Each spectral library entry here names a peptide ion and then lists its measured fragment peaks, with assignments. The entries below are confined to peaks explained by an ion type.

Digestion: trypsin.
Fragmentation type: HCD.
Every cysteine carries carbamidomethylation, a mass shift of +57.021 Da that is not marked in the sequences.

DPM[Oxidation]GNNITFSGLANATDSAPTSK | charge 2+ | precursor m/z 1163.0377
	1567.760,62 (y16)
	1466.706,30 (y15)
	1319.648,36 (y14)
	1232.595,29 (y13)
	1062.504,35 (y11)
	1006.435,8 (b9)
	991.476,28 (y10)
	989.394,8 (b9-NH3)
	877.416,16 (y9)
	859.360,8 (b8)
	842.334,10 (b8-NH3)
	841.350,8 (b8-H2O)
	806.393,26 (y8)
	758.310,38 (b7)
	741.279,17 (b7-NH3)
	730.321,7 (a7)
	705.338,18 (y7)
	694.311,9 (b7-CH4SO)
	687.340,6 (y7-H2O)
	645.227,23 (b6)
	643.285,15 (internal PM[Oxidation]GNNI)
	628.202,19 (b6-NH3)
	590.313,27 (y6)
	581.227,10 (b6-CH4SO)
	531.188,11 (b5)
	530.206,9 (internal PM[Oxidation]GNN)
	513.173,7 (b5-H2O)
	503.283,17 (y5)
	432.244,100 (y4)
	417.143,6 (b4)
	414.235,13 (y4-H2O)
	360.121,9 (b3)
	335.192,8 (y3)
	245.096,7 (internal PM[Oxidation])
	234.144,16 (y2)
	185.092,6 (a2)
	129.103,7 (y1-H2O)
Estimated probability: 0.99

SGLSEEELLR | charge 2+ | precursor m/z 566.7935
	988.527,5 (y8)
	875.444,100 (y7)
	857.431,6 (y7-H2O)
	788.413,31 (y6)
	770.402,4 (y6-H2O)
	659.371,27 (y5)
	557.790,4 (precursor-H2O++)
	530.329,14 (y4)
	401.285,8 (y3)
	345.177,4 (b4)
	327.165,5 (b4-H2O)
	288.202,6 (y2)
	258.144,11 (b3)
	240.134,3 (b3-H2O)
	217.082,5 (internal SE)
	201.123,11 (internal LS)
	189.087,4 (internal SE-CO)
	183.113,4 (internal LS-H2O)
	175.118,17 (y1)
	173.128,6 (internal LS-CO)
	171.113,3 (internal GL)
	145.060,8 (b2)
	143.118,6 (internal GL-CO)
Estimated probability: 0.99

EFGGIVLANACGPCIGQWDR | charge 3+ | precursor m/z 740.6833
	1319.556,10 (y11)
	1248.519,31 (y10)
	1088.497,68 (y9)
	1031.477,40 (y8)
	934.415,13 (y7)
	774.388,23 (y6)
	716.401,9 (b7)
	661.307,100 (y5)
	585.303,20 (b6-H2O)
	544.747,11 (y9++)
	516.235,28 (y8++)
	486.240,30 (b5-H2O)
	476.230,26 (y3)
	375.203,16 (internal FGGI)
	373.151,18 (b4-H2O)
	316.130,11 (b3-H2O)
	315.113,12 (internal CGP)
	259.108,9 (b2-H2O)
	258.092,10 (internal PC)
	249.123,17 (a2)
	228.133,9 (internal GGI)
	186.088,24 (internal AN)
	185.128,34 (internal LA)
	175.119,27 (y1)
	171.113,12 (internal GI)
	157.134,34 (internal LA-CO)
	133.043,25 (immonium C(cam))
	120.081,76 (immonium F)
Estimated probability: 0.99

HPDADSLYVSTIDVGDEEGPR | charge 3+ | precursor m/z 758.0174
	1274.582,22 (y12)
	1187.539,11 (y11)
	1168.532,19 (b11-H2O)
	1086.499,30 (y10)
	1067.475,12 (b10-H2O)
	998.454,27 (b9)
	973.420,100 (y9)
	899.386,79 (b8)
	881.379,7 (b8-H2O)
	858.395,41 (y8)
	736.325,50 (b7)
	718.316,19 (b7-H2O)
	702.304,15 (y6)
	623.237,7 (b6)
	587.280,21 (y5)
	499.732,10 (b9++)
	478.207,7 (y9-H2O++)
	458.235,8 (y4)
	450.199,14 (b8++)
	417.199,10 (internal STID)
	329.192,25 (y3)
	235.119,9 (b2)
	215.140,9 (internal TI)
	215.102,18 (internal DV)
	187.143,8 (internal TI-CO)
	187.108,11 (internal VS)
	175.119,10 (y1)
	169.097,11 (internal VS-H2O)
	136.076,77 (immonium Y)
	110.072,11 (immonium H)
Estimated probability: 0.99

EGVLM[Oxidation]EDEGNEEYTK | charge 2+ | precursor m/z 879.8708
	1473.622,19 (y12)
	1360.531,60 (y11)
	1213.484,100 (y10)
	1195.459,22 (y10-H2O)
	1084.439,56 (y9)
	969.416,49 (y8)
	951.415,10 (y8-H2O)
	840.368,55 (y7)
	737.807,15 (y12++ iso1)
	737.301,13 (y12++)
	705.304,15 (y12-CH4SO++)
	680.753,10 (y11++)
	669.310,21 (y5)
	657.293,10 (b6-H2O)
	540.266,26 (y4)
	528.246,16 (b5-H2O)
	505.196,11 (internal LM[Oxidation]ED)
	482.257,11 (b5-CH4SO)
	411.220,42 (y3)
	392.113,12 (internal M[Oxidation]ED)
	390.169,9 (internal LM[Oxidation]E)
	381.210,50 (b4-H2O)
	286.139,86 (b3)
	277.085,20 (internal M[Oxidation]E)
	268.129,19 (b3-H2O)
	261.126,21 (internal LM[Oxidation])
	258.144,9 (a3)
	249.090,8 (internal M[Oxidation]E-CO)
	248.160,35 (y2)
	187.071,46 (b2)
	169.061,11 (b2-H2O)
	147.113,27 (y1)
	136.075,9 (immonium Y)
	130.086,11 (y1-NH3)
Estimated probability: 0.99